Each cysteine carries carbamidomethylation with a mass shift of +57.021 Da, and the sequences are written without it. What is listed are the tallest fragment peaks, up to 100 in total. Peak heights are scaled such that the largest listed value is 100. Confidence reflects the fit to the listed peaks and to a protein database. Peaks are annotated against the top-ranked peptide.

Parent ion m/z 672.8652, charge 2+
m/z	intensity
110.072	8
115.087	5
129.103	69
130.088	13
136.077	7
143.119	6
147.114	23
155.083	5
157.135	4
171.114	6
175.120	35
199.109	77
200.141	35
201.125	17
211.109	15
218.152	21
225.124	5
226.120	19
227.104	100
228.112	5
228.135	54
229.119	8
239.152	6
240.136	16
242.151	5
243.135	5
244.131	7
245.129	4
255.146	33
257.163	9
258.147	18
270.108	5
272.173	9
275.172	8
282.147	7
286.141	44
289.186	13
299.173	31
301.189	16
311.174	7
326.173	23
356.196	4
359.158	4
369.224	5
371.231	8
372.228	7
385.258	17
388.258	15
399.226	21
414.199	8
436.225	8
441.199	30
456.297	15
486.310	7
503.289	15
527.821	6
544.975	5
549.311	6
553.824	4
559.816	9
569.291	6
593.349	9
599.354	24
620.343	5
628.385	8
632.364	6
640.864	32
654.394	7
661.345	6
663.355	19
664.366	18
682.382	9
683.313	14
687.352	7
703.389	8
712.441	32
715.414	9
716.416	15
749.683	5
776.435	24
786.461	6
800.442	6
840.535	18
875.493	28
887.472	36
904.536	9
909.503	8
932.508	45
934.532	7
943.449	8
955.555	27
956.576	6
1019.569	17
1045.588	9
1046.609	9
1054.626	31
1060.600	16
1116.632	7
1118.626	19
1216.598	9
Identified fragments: y1+ = 147.114, y2+ = 218.152, y3+ = 289.186, y4+ = 436.225, y5+ = 549.311, y6+ = 663.355, y7+ = 776.435, y8+ = 904.536, y9+ = 1019.569, y10+ = 1118.626, y10++ = 559.816, b2+ = 227.104, b3+ = 326.173, b4+ = 441.199, b5+ = 569.291, b6+ = 682.382, b8+ = 909.503, y1-H2O+ = 129.103, y1-NH3+ = 130.088, y2-H2O+ = 200.141, y2-NH3+ = 201.125, y4-CH4SO+ = 372.228, y6-CH4SO+ = 599.354, y7-CH4SO+ = 712.441, y8-CH4SO+ = 840.535, y10-CH4SO+ = 1054.626, y10-CH4SO++ = 527.821, b6-H2O+ = 664.366, a2+ = 199.109, prec-CH4SO++ = 640.864
Peptide: PEVDKLNIM[Oxidation]AAK
Reliability: confident
Molecular formula: C58H101N15O19S | Matched intensity: 46% | Bonds covered: 10 of 11 | From protein: Catenin alpha-1 (CTNNA1, P35221) | Protein's organism: Homo sapiens | Order not shown by the fragments: P1-E2

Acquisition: Source organism: Homo sapiens. Digestion: trypsin. How were the ions fragmented? By HCD.